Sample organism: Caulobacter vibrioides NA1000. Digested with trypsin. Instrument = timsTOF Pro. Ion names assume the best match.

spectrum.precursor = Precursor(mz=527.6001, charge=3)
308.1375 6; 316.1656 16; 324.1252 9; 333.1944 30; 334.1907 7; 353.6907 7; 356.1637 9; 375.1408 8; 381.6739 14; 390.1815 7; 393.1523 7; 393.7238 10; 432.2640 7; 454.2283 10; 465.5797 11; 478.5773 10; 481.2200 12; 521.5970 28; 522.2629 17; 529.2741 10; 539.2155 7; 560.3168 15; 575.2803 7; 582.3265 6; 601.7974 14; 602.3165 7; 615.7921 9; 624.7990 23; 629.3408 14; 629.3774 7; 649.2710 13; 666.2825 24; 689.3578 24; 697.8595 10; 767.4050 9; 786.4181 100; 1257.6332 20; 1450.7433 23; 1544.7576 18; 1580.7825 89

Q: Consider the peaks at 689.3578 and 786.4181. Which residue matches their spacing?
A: Taking the difference yields 97.0603, in agreement with proline (P), residue mass 97.0528.

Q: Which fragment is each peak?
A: 333.19 = y2 | 432.26 = y3 | 560.32 = y5 | 689.36 = y6 | 786.42 = y7 | 629.34 = y12++ | 697.86 = y13++ | 324.13 = b3 | 539.22 = b6 | 624.80 = b13++ | 316.17 = y2-NH3 | 393.15 = b4-H2O | 649.27 = b7-H2O | 615.79 = b13-H2O++ | 521.60 = p-H2O+++ | 1580.78 = p | 454.23 = int. PEGAV

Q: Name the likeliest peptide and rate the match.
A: EGHSAGQKPEGAVWK, high

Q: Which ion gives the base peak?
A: The peak at m/z 786.4181 is the ion y7, which here means the last 7 residues (PEGAVWK), charge 1+.

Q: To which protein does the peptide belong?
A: FAD/FMN-containing dehydrogenase (CCNA_03500, A0A0H3CD86), residues 332 to 346.